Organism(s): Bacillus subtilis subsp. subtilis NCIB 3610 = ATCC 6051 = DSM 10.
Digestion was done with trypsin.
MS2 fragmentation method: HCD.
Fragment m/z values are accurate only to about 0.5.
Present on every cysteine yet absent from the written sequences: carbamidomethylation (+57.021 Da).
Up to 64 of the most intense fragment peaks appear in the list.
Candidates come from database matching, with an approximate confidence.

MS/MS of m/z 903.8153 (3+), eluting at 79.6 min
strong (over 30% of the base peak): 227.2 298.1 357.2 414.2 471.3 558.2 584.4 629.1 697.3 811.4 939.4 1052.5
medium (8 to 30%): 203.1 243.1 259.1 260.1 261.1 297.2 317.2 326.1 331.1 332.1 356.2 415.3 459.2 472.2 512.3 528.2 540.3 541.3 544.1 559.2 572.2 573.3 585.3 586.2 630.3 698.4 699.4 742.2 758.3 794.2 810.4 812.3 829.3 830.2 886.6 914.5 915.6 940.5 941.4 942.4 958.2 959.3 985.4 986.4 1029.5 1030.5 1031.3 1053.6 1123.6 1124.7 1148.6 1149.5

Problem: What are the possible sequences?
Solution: MAQAGIGSIEAPEAMEALELLLGGPLK
How sure: 0.99

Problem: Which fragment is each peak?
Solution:
y5+: 471.3
y4+: 414.2
y7+: 697.3
y6+: 584.4
b7+: 629.1
b9-H2O+: 811.4
y3+: 357.2
y9+: 939.4
y10+: 1052.5
y8+: 810.4
b6+: 572.2
b9+ or b17++: 829.3
y5+ M+1: 472.2
y7+ M+1: 698.4
b11+: 1029.5
y10+ M+1: 1053.6
b3+: 331.1
b5+: 459.2
y2-NH3+: 243.1
b23++: 1148.6
y11+: 1123.6
b7+ M+1: 630.3
b2+: 203.1
y2+: 260.1

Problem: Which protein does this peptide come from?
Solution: Polyketide synthase PksN (pksN, O31782), residues 5411 to 5437.

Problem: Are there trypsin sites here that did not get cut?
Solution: No site was missed.

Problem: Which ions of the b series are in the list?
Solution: b2, b3, b5, b6, b7, b11 and b23.